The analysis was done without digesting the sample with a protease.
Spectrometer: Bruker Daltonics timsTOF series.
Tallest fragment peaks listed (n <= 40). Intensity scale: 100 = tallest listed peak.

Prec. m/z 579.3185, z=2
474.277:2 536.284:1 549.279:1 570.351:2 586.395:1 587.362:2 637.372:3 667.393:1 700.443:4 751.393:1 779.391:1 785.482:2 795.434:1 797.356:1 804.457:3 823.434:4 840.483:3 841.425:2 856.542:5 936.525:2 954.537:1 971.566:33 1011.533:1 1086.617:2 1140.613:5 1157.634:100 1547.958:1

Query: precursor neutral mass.
Subtract 1.00728 from the m/z and multiply the result by 2: 1156.622 Da.

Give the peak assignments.
474.277 → y3
587.362 → y4
700.443 → y5
823.434 → b7-NH3
856.542 → y6
936.525 → b8-NH3
954.537 → y7-NH3
971.566 → y7
1157.634 → precursor

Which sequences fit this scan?
ADDRLLRIW
Estimated probability: 0.99
Next best: none

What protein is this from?
WD repeat and SOCS box-containing protein 2 (WSB2, Q9NYS7), residues 312 to 320.